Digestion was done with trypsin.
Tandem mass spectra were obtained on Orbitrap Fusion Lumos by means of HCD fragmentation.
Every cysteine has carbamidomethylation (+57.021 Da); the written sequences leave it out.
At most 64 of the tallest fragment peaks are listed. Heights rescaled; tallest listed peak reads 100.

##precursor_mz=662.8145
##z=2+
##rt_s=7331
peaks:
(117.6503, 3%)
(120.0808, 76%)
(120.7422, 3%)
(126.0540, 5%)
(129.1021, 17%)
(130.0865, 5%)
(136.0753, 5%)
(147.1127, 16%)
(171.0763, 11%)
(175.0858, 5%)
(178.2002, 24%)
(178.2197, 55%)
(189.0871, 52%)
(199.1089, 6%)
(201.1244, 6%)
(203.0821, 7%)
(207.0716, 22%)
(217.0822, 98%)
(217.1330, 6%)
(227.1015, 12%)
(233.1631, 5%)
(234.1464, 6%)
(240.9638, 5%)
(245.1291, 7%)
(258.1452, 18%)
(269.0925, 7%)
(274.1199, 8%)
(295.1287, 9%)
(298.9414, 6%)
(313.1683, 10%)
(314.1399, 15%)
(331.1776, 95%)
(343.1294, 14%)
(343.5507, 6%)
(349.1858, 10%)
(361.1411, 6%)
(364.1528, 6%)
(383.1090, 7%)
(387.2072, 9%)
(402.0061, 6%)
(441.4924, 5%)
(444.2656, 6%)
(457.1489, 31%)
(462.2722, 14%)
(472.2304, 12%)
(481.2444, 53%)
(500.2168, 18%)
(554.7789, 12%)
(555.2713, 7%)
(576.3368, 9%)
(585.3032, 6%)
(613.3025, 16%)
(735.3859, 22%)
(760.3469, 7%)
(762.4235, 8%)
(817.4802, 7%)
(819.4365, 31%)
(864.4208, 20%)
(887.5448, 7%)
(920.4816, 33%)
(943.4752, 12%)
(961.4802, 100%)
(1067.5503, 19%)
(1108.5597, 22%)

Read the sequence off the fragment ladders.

Precursor m/z = 662.8145, charge = 2+, neutral mass = 1323.614 Da.

y series from the C-terminal end, starting value H2O + H+ (19.018):
y1 147.1127: +128.0949 = K
y? 349.1858: +202.0731 = a gap (could be A + M, or D + S, in either order)
y? 462.2722: +113.0864 = L/I
y? 735.3859: +273.1137 = a gap (could be C(+57.02) + L/I, or S + W, in either order)
y? 864.4208: +129.0349 = E
y? 961.4802: +97.0594 = P
y? 1108.5597: +147.0795 = F
Going from the last y ion to the whole peptide (MH+): 216.06 = a gap (could be D + T, or E + S, in either order)

b series (read from the N-terminus; start 1.007, a proton):
b2 217.0822: +216.0749 = a gap (could be D + T, or E + S, in either order)
b3 364.1528: +147.0706 = F

Combined: [gap 216.0749]FPE[gap 273.1137]L[gap 202.0731]K. These steps give only the mass of each gap. I and L are not distinguished.

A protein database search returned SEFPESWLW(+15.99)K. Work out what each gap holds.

The gap of 216.0749 is SE, calculated 216.075.
The gap of 273.1137 is SW, calculated 273.111.
The gap of 202.0731 is W(+15.99), calculated 202.074.
Total: 1323.614 Da calculated, 1323.614 Da from the precursor.

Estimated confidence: probable
Fragment ions: 120.0808 = F immonium, 129.1021 = y1-H2O, 130.0865 = y1-NH3, 147.1127 = y1, 189.0871 = a2, 199.1089 = internal PE-CO, 217.0822 = b2, 217.1330 = internal FP-CO, 227.1015 = internal PE, 245.1291 = internal FP, 274.1199 = internal SW, 331.1776 = y2-H2O, 349.1858 = y2, 364.1528 = b3, 462.2722 = y3, 481.2444 = y7 2+, 500.2168 = internal PESW, 554.7789 = y8 2+, 613.3025 = internal PESWL, 735.3859 = y5, 864.4208 = y6, 943.4752 = y7-H2O, 961.4802 = y7, 1108.5597 = y8